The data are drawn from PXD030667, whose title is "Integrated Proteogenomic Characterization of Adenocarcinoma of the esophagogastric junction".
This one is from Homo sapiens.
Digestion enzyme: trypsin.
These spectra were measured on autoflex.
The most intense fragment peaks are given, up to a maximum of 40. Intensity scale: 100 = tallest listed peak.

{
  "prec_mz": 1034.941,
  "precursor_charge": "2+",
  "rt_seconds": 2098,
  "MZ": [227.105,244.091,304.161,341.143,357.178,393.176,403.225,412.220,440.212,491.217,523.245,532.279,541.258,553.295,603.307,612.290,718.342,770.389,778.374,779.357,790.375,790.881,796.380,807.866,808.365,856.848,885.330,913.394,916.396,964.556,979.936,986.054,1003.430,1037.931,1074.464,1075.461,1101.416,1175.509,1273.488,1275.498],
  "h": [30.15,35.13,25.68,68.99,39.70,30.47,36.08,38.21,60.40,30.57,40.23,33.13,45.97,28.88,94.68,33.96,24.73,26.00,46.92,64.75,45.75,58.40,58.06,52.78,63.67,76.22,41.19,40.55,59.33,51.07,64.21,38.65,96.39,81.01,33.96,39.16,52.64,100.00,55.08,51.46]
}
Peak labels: 304.161 = y2 +ER, 403.225 = y3 +V, 532.279 = y4 +E, 603.307 = y5 +A, 718.342 = y6 +D, 885.330 = y7 +S(ph), 1101.416 = y9 +SE, 1273.488 = y11 +TA, 856.848 = y15++, 913.394 = y16++ +L, 244.091 = b2 +EN, 357.178 = b3 +L, 796.380 = b7, 916.396 = y8-H3PO4, 1003.430 = y9-H3PO4, 1074.464 = y10-H3PO4, 1175.509 = y11-H3PO4, 807.866 = y15-H3PO4++, 778.374 = b7-H2O, 779.357 = b7-NH3, 341.143 = int PEN, 440.212 = int PENV, 541.258 = int PENVT, 808.365 = y15-H3PO4++ isotope, 1075.461 = y10-H3PO4 isotope
Interpretation: ENLPENVTASES(ph)DAEVER - 0.98
Chemical formula: C80H130N23O39P; Share of listed intensity explained: 67%; Protein match: NACHT, LRR and PYD domains-containing protein 2 (NLRP2, Q9NX02); Residues: 660-677; Species: Homo sapiens; Precursor neutral mass: 2067.867 Da